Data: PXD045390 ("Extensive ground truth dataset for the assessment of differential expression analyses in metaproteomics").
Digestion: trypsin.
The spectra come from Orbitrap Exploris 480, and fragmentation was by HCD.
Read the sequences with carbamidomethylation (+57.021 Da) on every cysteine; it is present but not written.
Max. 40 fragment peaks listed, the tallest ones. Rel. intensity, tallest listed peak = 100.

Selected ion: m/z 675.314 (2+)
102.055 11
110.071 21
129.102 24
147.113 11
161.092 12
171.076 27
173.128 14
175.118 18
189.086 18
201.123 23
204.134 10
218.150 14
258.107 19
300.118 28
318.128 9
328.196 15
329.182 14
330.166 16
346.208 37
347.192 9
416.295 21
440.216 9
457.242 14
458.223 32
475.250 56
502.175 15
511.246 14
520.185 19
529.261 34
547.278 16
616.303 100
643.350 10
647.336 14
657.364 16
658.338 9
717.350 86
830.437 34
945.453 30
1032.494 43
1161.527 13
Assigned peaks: {"175.118": "y1 +R", "616.303": "y6", "717.350": "y7 +T", "830.437": "y8 +I", "945.453": "y9 +D", "1032.494": "y10 +S", "1161.527": "y11 +E", "189.086": "b2 +ST", "318.128": "b3 +E", "520.185": "b5 +SD", "171.076": "b2-H2O", "300.118": "b3-H2O", "502.175": "b5-H2O", "161.092": "a2", "258.107": "AAD internal", "330.166": "DIT internal", "102.055": "E immonium"}
Call: STESDITPSAADR
Est. probability: 0.99
Runners-up: none found
Elemental formula: C53H88N16O25
Calculated monoisotopic mass: 1348.6107 Da